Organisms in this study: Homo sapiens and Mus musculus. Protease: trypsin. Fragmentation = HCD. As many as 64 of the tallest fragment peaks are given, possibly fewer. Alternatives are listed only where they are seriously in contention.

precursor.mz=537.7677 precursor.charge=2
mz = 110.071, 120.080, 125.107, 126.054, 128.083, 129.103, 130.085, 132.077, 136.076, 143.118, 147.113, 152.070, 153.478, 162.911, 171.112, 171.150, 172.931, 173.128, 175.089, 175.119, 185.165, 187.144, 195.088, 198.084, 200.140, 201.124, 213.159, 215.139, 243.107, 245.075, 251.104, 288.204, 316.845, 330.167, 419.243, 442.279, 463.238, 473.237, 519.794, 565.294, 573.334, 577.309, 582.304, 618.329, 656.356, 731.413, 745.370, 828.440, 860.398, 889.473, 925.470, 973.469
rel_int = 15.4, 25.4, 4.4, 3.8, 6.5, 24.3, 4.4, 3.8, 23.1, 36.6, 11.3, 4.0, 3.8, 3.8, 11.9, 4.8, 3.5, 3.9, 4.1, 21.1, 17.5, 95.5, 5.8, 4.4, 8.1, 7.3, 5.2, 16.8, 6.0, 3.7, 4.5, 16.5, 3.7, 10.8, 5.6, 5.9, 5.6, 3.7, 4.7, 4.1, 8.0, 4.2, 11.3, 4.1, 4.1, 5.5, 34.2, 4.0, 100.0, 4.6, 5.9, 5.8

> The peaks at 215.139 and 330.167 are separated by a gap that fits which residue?
The difference is 115.028, which corresponds to aspartate (D), residue mass 115.027.

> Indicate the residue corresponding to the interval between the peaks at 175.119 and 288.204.
The distance between the peaks is 113.085, which fits the residue mass of leucine or isoleucine (L/I), 113.084.

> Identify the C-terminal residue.
Arginine (R)

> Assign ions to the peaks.
136.076 (immonium Y), 175.119 (y1), 187.144 (a2), 215.139 (b2), 288.204 (y2), 330.167 (b3), 419.243 (y3), 582.304 (y4), 745.370 (y5), 860.398 (y6)

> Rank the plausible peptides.
TLDYYMLR
Confidence: high